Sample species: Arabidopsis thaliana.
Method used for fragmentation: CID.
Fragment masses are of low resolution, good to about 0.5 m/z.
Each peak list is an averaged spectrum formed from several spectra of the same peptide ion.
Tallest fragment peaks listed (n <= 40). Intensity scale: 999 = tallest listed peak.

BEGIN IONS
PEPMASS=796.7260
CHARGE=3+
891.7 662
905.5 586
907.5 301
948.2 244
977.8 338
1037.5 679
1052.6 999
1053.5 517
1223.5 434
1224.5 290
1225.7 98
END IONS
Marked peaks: 905.5 -> y7; 977.8 -> b13++ or y15++; 1037.5 -> b6; 1052.6 -> y8; 1053.5 -> y8 isotope; 1223.5 -> b7; 1224.5 -> b7 isotope
Best hit: [+304.2054]-ELEMDDWLFDFAHLFR (confidence 90%)
Modified residues: an iTRAQ 8-plex tag on the N-terminus | Molecular formula: C105[13C]7H158N25[15N]O30S | Monoisotopic mass: 2387.1563 Da | Share of listed intensity explained: 75% | Source protein: Protein CLMP1 (CLMP1, O48802) | Residues: 444-459 | Organism: Arabidopsis thaliana | Order taken from the database: E1-D6, D10-R16